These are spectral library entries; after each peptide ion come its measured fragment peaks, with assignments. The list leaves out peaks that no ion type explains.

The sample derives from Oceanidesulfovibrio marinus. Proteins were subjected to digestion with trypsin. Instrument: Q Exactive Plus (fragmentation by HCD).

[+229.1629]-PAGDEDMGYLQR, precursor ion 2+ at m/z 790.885
101.071 / 0.04 <immonium Q>
104.053 / 0.04 <immonium M>
112.087 / 0.06 <immonium R-NH3>
136.075 / 0.30 <immonium Y>
157.108 / 0.03 <y1-H2O>
158.092 / 0.07 <y1-NH3>
175.119 / 0.66 <y1>
230.170 / 1.00 <tag ion>
286.150 / 0.17 <y2-NH3>
303.177 / 0.07 <y2>
370.264 / 0.09 <a2>
398.259 / 0.19 <b2>
399.234 / 0.10 <y3-NH3>
416.260 / 0.04 <y3>
455.281 / 0.06 <b3>
570.307 / 0.44 <b4>
636.347 / 0.05 <y5>
699.351 / 0.08 <b5>
767.386 / 0.82 <y6>
781.875 / 0.10 <prec-H2O++>
782.374 / 0.13 <prec-NH3++>
814.377 / 0.66 <b6>
882.412 / 0.07 <y7>
945.419 / 0.06 <b7>
1002.438 / 0.19 <b8>
1011.455 / 0.23 <y8>
1137.506 / 0.05 <a9>
1165.503 / 0.18 <b9>
1183.506 / 0.09 <y10>
1254.544 / 0.08 <y11>
1278.587 / 0.10 <b10>
Confidence: 99%

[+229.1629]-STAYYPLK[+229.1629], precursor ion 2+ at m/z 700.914
136.076 / 0.15 <immonium Y>
230.170 / 1.00 <tag ion>
317.201 / 0.18 <b1>
376.275 / 0.55 <y1>
418.249 / 0.12 <b2>
461.291 / 0.05 <a3>
489.286 / 0.23 <b3>
586.411 / 0.62 <y3>
624.354 / 0.08 <a4>
652.350 / 0.36 <b4>
691.910 / 0.11 <prec-H2O++>
749.475 / 0.19 <y4>
787.420 / 0.07 <a5>
815.413 / 0.33 <b5>
912.543 / 0.08 <y5>
1025.549 / 0.05 <b7>
1084.622 / 0.06 <y7>
Confidence: 98%

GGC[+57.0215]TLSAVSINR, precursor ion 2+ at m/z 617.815
115.050 / 0.08 <b2>
133.043 / 0.34 <immonium C(cam)>
158.092 / 0.07 <y1-NH3>
175.119 / 0.35 <y1>
247.085 / 0.09 <a3>
258.144 / 0.03 <internal SAV>
272.135 / 0.11 <y2-NH3>
275.080 / 0.17 <b3>
289.161 / 0.11 <y2>
358.118 / 0.04 <b4-H2O>
376.127 / 0.06 <b4>
402.246 / 0.08 <y3>
471.202 / 0.05 <b5-H2O>
489.277 / 0.37 <y4>
588.345 / 0.27 <y5>
659.383 / 0.32 <y6>
728.406 / 0.05 <y7-H2O>
729.391 / 0.04 <y7-NH3>
746.414 / 1.00 <y7>
859.499 / 0.32 <y8>
942.535 / 0.03 <y9-H2O>
960.545 / 0.26 <y9>
Confidence: 99%

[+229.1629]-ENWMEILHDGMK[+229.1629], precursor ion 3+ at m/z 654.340
102.055 / 0.11 <immonium E>
104.053 / 0.23 <immonium M>
110.071 / 1.00 <immonium H>
159.091 / 0.24 <immonium W>
230.170 / 0.54 <tag ion>
251.150 / 0.10 <internal LH>
253.093 / 0.19 <internal HD>
261.089 / 0.08 <internal ME>
359.211 / 0.09 <b1>
366.176 / 0.05 <internal LHD>
376.275 / 0.86 <y1>
399.709 / 0.08 <y5-H2O++>
408.715 / 0.84 <y5++>
465.258 / 0.16 <y6++>
473.255 / 0.06 <b2>
507.317 / 0.10 <y2>
564.337 / 0.85 <y3>
641.824 / 0.07 <b8++>
648.335 / 0.07 <prec-H2O+++>
659.336 / 0.25 <b3>
679.364 / 0.89 <y4>
699.339 / 0.14 <b9++>
727.848 / 0.09 <b10++>
790.374 / 0.18 <b4>
816.423 / 0.52 <y5>
919.417 / 0.79 <b5>
929.506 / 0.13 <y6>
1032.501 / 0.50 <b6>
1145.586 / 0.30 <b7>
Confidence: 99%